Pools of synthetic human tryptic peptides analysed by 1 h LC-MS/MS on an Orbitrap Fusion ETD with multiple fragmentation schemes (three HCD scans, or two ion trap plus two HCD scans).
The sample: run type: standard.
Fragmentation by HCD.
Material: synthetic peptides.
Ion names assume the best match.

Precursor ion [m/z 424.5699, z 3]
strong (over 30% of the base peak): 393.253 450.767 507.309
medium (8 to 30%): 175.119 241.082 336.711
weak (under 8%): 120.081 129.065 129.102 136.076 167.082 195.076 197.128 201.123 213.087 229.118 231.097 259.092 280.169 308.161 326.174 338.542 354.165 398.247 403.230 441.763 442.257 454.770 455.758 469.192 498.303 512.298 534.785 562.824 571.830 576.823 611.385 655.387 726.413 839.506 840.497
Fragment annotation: 175.119 (y1 +R), 403.230 (y3 +ID), 280.169 (y4^2 +R), 336.711 (y5^2 +L), 393.253 (y6^2 +L), 450.767 (y7^2 +D), 507.309 (y8^2 +L), 338.542 (y8^3), 571.830 (y9^2 +E), 259.092 (b2 +EE), 655.387 (y5-NH3), 441.763 (y7-H2O^2), 442.257 (y7-NH3^2), 498.303 (y8-H2O^2), 562.824 (y9-H2O^2), 241.082 (b2-H2O), 354.165 (b3-H2O), 469.192 (b4-H2O), 231.097 (a2), 201.123 (int. LD-CO), 229.118 (int. LD)
Sequence: EELDLLRIDR
Match confidence: near certain, 99%
Runners-up: none
Error: -0.2 ppm
Bond coverage: 8 of 9
Observed mass: 1270.688 Da
Order taken from the database: I8-D9